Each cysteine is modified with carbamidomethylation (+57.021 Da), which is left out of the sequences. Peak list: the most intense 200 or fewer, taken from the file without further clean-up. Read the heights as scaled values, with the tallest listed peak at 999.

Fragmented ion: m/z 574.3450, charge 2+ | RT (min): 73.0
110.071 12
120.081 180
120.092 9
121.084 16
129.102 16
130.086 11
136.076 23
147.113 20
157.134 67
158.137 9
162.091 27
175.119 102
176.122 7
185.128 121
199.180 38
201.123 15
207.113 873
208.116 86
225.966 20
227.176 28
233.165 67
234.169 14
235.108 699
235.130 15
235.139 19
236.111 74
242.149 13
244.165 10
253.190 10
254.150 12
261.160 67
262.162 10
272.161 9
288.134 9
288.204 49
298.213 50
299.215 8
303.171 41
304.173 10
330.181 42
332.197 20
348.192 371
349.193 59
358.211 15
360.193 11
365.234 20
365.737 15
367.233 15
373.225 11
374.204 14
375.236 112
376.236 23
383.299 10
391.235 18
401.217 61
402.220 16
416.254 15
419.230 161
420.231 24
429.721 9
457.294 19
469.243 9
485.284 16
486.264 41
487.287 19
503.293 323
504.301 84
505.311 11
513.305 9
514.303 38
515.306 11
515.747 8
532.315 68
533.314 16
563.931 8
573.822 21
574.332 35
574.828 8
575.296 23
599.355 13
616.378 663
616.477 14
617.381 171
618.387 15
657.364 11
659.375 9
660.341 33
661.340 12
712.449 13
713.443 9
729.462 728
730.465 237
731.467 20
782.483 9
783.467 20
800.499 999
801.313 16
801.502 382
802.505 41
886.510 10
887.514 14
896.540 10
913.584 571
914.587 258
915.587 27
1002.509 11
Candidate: SFLALIQSIR
Reliability: secure
Error: -0.6 ppm | Share of listed intensity explained: 93% | Cleavages seen: 8 of 9 | Precursor neutral mass: 1146.675 Da
Labelled peaks:
y_1: 175.119
y_2: 288.204
y_3: 375.236
y_4: 503.293
y_5: 616.378
y_6: 729.462
y_6^2: 365.234
y_7: 800.499
y_8: 913.584
y_8^2: 457.294
b_2: 235.108
b_3: 348.192
b_4: 419.230
b_5: 532.315
y_3-17: 358.211
y_4-18: 485.284
y_4-17: 486.264
y_5-17: 599.355
y_7-18: 782.483
y_7-17: 783.467
b_3-18: 330.181
b_4-18: 401.217
b_5-18: 514.303
a_2: 207.113
a_4: 391.235
int(LA-28): 157.134
int(LA): 185.128
int(LI-28): 199.180
int(SI): 201.123
int(LI): 227.176
int(FL-28): 233.165
int(IQ): 242.149
int(FL): 261.160
int(LAL): 298.213
int(FLA): 332.197
immonium F: 120.081
immonium F+i: 121.084
int(LA-28)+i: 158.137
y_1+i: 176.122
a_2+i: 208.116
int(FL-28)+i: 234.169
b_2+i: 236.111
int(FL)+i: 262.162
int(LAL)+i: 299.215
b_3+i: 349.193
y_6^2+i: 365.737
y_3+i: 376.236
b_4-18+i: 402.220
b_4+i: 420.231
y_4+i: 504.301
b_5-18+i: 515.306
b_5+i: 533.314
y_5+i: 617.381
y_5+2i: 618.387
y_6+i: 730.465
y_6+2i: 731.467
y_7+i: 801.502
y_7+2i: 802.505
y_8+i: 914.587
y_8+2i: 915.587

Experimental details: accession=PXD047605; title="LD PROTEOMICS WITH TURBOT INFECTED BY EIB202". Material from Scophthalmus maximus was analysed. The sample: material: liver lipid droplets; time: 48 hours post-injection; treatment: PBS injection (control). For digestion, trypsin was used. Run on Q Exactive HF, fragmented with HCD.